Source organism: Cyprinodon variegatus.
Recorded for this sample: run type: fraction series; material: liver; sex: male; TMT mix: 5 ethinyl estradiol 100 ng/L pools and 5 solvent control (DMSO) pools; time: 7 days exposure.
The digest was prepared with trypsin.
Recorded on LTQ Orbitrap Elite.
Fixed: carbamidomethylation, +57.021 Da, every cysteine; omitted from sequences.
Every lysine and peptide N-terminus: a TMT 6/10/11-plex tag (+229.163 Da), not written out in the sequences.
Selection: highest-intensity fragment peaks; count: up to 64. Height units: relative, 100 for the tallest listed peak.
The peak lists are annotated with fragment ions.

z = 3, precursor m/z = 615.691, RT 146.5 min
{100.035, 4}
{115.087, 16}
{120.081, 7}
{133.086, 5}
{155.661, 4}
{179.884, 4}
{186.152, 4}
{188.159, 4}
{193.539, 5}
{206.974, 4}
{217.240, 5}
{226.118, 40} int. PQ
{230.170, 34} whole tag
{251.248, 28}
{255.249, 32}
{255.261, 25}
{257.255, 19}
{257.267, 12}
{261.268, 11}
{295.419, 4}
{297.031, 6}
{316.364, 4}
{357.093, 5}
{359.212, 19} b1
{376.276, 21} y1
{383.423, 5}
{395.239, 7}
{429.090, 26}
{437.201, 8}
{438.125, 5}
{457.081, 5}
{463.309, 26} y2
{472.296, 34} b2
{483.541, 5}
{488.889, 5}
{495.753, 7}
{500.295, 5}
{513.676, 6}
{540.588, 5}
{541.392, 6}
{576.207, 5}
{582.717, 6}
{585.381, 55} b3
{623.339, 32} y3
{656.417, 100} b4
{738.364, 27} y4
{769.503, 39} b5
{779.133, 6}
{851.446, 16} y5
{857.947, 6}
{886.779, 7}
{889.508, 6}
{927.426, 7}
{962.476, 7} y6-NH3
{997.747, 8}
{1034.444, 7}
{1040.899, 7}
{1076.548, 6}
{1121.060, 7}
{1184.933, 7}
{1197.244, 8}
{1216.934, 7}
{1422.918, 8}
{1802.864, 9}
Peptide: ELLALPQLDCSK
Match confidence: 99%
Molecular formula: C76[13C]8H143N17[15N]2O24S; Backbone bonds with an ion: 10 of 11; Source protein: 6-phosphogluconolactonase (A0A3Q2C665); Taxon: Cyprinodon variegatus; Order taken from the database: P6-Q7